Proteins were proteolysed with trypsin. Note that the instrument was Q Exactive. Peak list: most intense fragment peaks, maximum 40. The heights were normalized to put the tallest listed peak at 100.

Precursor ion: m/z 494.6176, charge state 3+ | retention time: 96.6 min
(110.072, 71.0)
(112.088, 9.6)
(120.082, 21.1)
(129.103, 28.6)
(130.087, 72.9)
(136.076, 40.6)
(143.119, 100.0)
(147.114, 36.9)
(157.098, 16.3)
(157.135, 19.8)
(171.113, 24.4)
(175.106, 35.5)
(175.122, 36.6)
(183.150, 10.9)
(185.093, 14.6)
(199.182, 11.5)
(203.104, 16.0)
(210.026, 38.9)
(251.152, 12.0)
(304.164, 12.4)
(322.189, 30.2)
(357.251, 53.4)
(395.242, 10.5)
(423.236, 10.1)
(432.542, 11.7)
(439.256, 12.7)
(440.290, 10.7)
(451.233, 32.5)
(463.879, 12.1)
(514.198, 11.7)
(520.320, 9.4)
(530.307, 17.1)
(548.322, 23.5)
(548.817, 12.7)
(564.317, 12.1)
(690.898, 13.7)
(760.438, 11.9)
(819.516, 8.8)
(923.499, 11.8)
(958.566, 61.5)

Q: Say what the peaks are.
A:
147.114 → y1 +K
357.251 → y3 +PI
520.320 → y4 +Y
958.566 → y8
548.322 → y9^2+ +H
690.898 → y12^2+ +TAL
203.104 → b2 +TT
129.103 → y1-H2O
130.087 → y1-NH3
185.093 → b2-H2O
175.106 → a2
251.152 → int. LH
322.189 → int. ALH
423.236 → int. TALH
439.256 → int. PDLL
110.072 → imm(H)
136.076 → imm(Y)

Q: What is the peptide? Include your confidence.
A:
- TTALHPDLLYPIK (0.99)

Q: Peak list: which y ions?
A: y1, y3, y4, y8, y9 and y12.

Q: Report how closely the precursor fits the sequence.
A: Using the theoretical m/z of 494.6169, one obtains an error of +1.4 ppm.